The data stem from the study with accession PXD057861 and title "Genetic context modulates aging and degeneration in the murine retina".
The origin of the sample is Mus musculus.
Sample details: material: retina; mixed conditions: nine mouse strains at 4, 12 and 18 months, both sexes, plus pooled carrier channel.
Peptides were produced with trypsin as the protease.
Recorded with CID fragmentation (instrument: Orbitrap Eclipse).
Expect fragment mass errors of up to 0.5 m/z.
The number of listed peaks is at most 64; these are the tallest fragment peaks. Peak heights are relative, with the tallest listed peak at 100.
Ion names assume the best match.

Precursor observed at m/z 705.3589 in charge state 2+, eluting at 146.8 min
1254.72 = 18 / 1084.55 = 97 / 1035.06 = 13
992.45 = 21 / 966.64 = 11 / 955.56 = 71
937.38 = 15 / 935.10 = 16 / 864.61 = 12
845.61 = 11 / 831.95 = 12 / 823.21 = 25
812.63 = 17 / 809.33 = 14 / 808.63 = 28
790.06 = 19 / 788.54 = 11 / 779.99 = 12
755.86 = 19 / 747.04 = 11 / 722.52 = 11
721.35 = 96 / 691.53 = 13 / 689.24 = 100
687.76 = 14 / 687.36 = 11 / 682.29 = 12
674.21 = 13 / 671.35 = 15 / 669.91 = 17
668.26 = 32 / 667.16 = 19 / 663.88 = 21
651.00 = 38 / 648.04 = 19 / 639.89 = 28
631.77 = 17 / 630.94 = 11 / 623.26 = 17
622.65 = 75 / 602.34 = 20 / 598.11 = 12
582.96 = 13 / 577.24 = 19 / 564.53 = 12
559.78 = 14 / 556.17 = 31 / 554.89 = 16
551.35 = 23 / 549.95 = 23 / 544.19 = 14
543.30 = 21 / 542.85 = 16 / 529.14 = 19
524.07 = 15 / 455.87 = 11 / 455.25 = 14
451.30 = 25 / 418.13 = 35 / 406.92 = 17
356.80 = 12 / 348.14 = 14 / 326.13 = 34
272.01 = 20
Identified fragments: y2 326.13 | b1 418.13 | y3 455.25 | y4 602.34 | b3 622.65 | y5 689.24 | b4 721.35 | b4 13C 722.52 | b5 808.63 | b6 955.56 | y8 992.45 | b7 1084.55
Shortlist:
1. (tmtpro)-LFGVSFEC(cam)F (secure)
Mods: a TMTpro tag on the N-terminus and carbamidomethylation on C8
Error: +0.8 ppm
Backbone bonds with an ion: 6 of 8
Protein match: mRNA (2'-O-methyladenosine-N(6)-)-methyltransferase (Pcif1, P59114)
Protein's organism: Mus musculus
Neutral mass: 1408.703 Da
Cleavage: one end was not made by the enzyme
Order taken from the database: F2-G3, C8-F9